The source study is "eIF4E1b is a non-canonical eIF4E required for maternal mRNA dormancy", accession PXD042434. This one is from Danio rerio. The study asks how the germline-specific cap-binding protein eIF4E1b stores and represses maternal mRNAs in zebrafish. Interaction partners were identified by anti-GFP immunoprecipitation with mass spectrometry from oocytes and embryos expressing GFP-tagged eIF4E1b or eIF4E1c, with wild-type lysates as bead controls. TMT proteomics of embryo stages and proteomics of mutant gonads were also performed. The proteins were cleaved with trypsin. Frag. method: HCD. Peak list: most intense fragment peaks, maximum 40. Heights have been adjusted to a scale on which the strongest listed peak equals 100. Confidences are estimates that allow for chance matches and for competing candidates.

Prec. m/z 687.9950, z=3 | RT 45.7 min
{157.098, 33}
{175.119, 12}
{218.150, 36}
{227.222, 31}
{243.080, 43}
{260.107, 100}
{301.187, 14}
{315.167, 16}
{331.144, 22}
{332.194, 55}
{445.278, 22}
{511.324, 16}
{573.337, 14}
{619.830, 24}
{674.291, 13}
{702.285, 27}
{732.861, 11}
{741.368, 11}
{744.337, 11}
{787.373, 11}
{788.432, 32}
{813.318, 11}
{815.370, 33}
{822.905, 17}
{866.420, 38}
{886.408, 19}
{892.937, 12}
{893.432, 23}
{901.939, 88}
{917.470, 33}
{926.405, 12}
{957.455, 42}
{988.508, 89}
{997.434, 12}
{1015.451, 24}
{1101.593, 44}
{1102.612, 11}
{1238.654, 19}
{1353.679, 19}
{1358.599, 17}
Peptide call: MQASYQDHLAESQQLNAK
How sure: 99%
Modifications: none
Chemical formula: C86H136N26O31S
Calculated monoisotopic mass: 2060.9586 Da
Matched intensity: 73%
From protein: Ribosome-binding protein 1a (rrbp1a, B8A4D7)
Position in protein: 621-638
Organism: Danio rerio
Precursor neutral mass: 2060.963 Da
Order taken from the database: M1-Q2, S12-Q13, A17-K18
Fragment assignments: y2 (218.150) | y3 (332.194) | y4 (445.278) | y5 (573.337) | y7 (788.432) | y8 (917.470) | y9 (988.508) | y10 (1101.593) | y11 (1238.654) | y11++ (619.830) | y12 (1353.679) | y13++ (741.368) | y14++ (822.905) | y15++ (866.420) | y16++ (901.939) | b2 (260.107) | b3 (331.144) | y3-NH3 (315.167) | y13-NH3++ (732.861) | y16-H2O++ (892.937) | y16-NH3++ (893.432) | y17-NH3++ (957.455) | b2-NH3 (243.080)